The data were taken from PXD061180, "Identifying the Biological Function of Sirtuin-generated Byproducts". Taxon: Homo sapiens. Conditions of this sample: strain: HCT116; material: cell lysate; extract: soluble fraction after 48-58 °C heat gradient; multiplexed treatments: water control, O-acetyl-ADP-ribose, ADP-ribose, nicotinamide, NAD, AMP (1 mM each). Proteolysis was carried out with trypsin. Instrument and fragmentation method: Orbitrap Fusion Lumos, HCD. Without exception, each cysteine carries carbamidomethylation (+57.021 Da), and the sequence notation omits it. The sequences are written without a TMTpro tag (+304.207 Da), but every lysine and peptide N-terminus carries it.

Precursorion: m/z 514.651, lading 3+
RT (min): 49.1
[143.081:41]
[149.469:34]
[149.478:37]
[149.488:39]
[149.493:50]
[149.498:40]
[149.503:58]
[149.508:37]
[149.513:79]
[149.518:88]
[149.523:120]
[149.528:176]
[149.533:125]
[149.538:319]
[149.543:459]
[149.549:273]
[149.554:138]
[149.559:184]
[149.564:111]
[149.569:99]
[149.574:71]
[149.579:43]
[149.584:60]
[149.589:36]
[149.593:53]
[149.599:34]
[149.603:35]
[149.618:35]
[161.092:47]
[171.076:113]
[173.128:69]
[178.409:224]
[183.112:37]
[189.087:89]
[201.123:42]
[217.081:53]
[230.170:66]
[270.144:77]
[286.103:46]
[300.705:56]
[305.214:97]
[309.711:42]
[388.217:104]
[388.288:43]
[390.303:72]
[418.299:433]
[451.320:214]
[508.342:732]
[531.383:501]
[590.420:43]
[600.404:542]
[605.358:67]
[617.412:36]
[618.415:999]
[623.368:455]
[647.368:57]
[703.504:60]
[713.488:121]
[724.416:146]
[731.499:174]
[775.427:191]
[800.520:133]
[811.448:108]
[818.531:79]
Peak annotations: whole tag at 305.214 | y1+ at 451.320 | y2+ at 508.342 | a3+ at 590.420 | b3-H2O+ at 600.404 | b3+ at 618.415 | a4+ at 703.504 | b4-H2O+ at 713.488 | y4+ at 724.416 | b4+ at 731.499 | b5-H2O+ at 800.520 | y5+ at 811.448 | b5+ at 818.531
Ranking: {"TVLISSEGK": "fairly high"}
PTMs: only the fixed ones
Elemental formula: C56[13C]14H122N12[15N]4O21
Monoisotopic mass: 1540.9322 Da
Intensity explained: 37%
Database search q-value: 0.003
Protein: Titin (TTN, Q8WZ42)
Protein positions: 12545-12553
Organism: Homo sapiens
Order taken from the database: T1-L3, S6-E7